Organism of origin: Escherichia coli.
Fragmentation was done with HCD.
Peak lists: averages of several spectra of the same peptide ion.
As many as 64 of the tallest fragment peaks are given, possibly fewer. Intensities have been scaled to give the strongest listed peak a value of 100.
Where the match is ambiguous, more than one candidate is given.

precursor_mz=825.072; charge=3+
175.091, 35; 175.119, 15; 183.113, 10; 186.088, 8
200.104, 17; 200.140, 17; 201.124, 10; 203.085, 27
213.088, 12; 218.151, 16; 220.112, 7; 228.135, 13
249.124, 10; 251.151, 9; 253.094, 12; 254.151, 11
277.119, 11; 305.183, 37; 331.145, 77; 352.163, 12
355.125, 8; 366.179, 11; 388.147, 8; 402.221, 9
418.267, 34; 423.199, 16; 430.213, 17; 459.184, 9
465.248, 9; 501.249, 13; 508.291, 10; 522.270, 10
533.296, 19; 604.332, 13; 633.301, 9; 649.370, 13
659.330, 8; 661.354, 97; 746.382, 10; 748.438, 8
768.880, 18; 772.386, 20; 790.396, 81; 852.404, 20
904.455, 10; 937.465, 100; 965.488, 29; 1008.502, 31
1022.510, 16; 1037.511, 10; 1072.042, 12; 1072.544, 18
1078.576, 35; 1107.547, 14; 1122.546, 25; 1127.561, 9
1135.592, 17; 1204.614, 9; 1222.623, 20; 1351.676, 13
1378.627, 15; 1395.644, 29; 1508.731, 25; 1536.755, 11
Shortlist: {"MAQVAVDHILGSENAFEGADLSAK": "high"}
Mods: none
Intensity explained: 86%
Bonds covered: 19 of 23
Protein: Nitrite reductase (NADH) large subunit (nirB, P08201)
Position in protein: 299-322
Organism: Escherichia coli
Order taken from the database: M1-A2, V6-H8, A23-K24
Fragment matches: 175.091 [a2], 186.088 [internal NA], 200.104 [internal AQ], 200.140 [y2-H2O], 201.124 [y2-NH3], 203.085 [b2], 218.151 [y2], 228.135 [internal QV], 249.124 [internal FE-CO], 251.151 [internal HI], 253.094 [internal DH], 277.119 [internal FE], 305.183 [y3], 331.145 [b3], 352.163 [internal VDH], 366.179 [internal DHI], 388.147 [internal GSEN], 402.221 [a4], 418.267 [y4], 423.199 [internal AVDH], 430.213 [b4], 465.248 [internal VDHI], 501.249 [b5], 533.296 [y5], 604.332 [y6], 661.354 [y7], 768.880 [b15 2+], 772.386 [y8-H2O], 790.396 [y8], 852.404 [b8], 937.465 [y9], 965.488 [b9], 1008.502 [y10], 1022.510 [y20 2+], 1072.042 [y21 2+], 1072.544 [y21 2+ iso1], 1078.576 [b10], 1122.546 [y11], 1127.561 [y22-NH3 2+], 1135.592 [b11], 1204.614 [b12-H2O], 1222.623 [b12], 1351.676 [b13], 1378.627 [y14-NH3], 1395.644 [y14], 1508.731 [y15], 1536.755 [b15]